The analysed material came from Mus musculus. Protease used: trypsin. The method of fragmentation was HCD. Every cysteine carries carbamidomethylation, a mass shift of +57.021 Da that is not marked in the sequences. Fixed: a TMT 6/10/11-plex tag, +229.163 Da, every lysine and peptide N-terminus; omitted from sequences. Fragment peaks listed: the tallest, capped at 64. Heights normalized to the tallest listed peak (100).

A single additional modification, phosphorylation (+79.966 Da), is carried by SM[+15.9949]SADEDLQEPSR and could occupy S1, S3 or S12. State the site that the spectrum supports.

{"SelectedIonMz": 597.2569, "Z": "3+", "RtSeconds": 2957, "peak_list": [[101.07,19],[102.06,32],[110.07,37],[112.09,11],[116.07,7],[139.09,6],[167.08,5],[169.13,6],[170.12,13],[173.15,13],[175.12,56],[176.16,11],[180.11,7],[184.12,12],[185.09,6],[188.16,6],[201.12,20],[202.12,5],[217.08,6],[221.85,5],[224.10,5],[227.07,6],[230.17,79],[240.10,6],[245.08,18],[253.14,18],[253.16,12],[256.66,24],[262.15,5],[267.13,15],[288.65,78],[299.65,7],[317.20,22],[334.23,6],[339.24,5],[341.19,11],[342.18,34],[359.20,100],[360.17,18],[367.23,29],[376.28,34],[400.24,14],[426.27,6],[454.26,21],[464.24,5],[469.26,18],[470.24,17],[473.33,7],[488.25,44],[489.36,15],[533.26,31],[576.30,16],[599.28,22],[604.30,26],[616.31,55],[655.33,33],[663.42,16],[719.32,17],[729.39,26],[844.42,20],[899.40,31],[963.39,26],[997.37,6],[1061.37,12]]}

The site is S3: SM[+15.9949]S[+79.9663]ADEDLQEPSR. The fragment evidence, b1+ at 317.20 and b2+ at 464.24, agrees with S3 but not with S1. The signal assigned to y3+ at 359.20, y4+ at 488.25 and y5+ at 616.31 is compatible with S3 and not with S12.

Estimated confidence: 0.99
Matched peaks: 359.20 y3+, 230.17 intact tag, 175.12 y1+, 616.31 y5+, 488.25 y4+, 342.18 y3-NH3+, 102.06 imm(E), 533.26 b3-H3PO4+, 729.39 y6+, 963.39 b7-H3PO4+, 604.30 b4-H3PO4+, 599.28 y5-NH3+, 317.20 b1+, 844.42 y7+, 101.07 imm(Q), 245.08 DE internal, 470.24 y4-H2O+, 719.32 b5-H3PO4+, 400.24 b2-CH4SO+, 1061.37 b7+, 341.19 y3-H2O+, 112.09 imm(R-NH3), 299.65 y5-H2O++, 180.11 y3++, 997.37 b7-CH4SO+, 185.09 PS internal, 217.08 DE-CO internal, 227.07 DE-H2O internal, 464.24 b2+, 167.08 PS-H2O internal, 262.15 y2+